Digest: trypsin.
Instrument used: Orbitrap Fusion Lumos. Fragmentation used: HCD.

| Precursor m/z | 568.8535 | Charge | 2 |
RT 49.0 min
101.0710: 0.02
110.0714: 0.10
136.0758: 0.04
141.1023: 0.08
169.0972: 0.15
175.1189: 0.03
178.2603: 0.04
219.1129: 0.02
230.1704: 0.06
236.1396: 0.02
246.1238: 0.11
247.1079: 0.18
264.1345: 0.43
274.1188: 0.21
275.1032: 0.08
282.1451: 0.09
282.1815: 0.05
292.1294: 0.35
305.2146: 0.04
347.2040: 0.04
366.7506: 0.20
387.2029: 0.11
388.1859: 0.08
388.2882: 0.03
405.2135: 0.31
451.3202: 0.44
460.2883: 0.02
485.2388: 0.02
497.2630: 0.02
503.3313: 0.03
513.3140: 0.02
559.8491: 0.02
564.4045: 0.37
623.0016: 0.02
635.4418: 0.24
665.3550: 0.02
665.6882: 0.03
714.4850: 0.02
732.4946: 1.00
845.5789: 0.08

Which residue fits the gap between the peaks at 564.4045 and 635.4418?
Between the peaks lies a gap of 71.0373, matching alanine (A), for which the residue mass is 71.0371.

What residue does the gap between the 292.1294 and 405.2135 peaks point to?
With a residue mass of 113.0841, leucine or isoleucine (L/I) matches the gap of 113.0841.

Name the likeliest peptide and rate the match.
QYLPALK[+304.2071]
Assignment confidence: 0.99

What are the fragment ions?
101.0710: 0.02 [a1]
110.0714: 0.10 [?]
136.0758: 0.04 [immonium Y]
141.1023: 0.08 [int. PA-CO]
169.0972: 0.15 [int. PA]
175.1189: 0.03 [?]
178.2603: 0.04 [?]
219.1129: 0.02 [?]
230.1704: 0.06 [?]
236.1396: 0.02 [?]
246.1238: 0.11 [?]
247.1079: 0.18 [?]
264.1345: 0.43 [a2]
274.1188: 0.21 [b2-H2O]
275.1032: 0.08 [b2-NH3]
282.1451: 0.09 [?]
282.1815: 0.05 [int. LPA]
292.1294: 0.35 [b2]
305.2146: 0.04 [tag ion]
347.2040: 0.04 [?]
366.7506: 0.20 [y4^2+]
387.2029: 0.11 [b3-H2O]
388.1859: 0.08 [b3-NH3]
388.2882: 0.03 [?]
405.2135: 0.31 [b3]
451.3202: 0.44 [y1]
460.2883: 0.02 [?]
485.2388: 0.02 [b4-NH3]
497.2630: 0.02 [?]
503.3313: 0.03 [?]
513.3140: 0.02 [?]
559.8491: 0.02 [precursor-H2O^2+]
564.4045: 0.37 [y2]
623.0016: 0.02 [?]
635.4418: 0.24 [y3]
665.3550: 0.02 [?]
665.6882: 0.03 [?]
714.4850: 0.02 [y4-H2O]
732.4946: 1.00 [y4]
845.5789: 0.08 [y5]

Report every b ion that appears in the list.
b2 and b3.

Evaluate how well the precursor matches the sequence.
Calculation gives m/z 568.8536, hence an error of -0.1 ppm.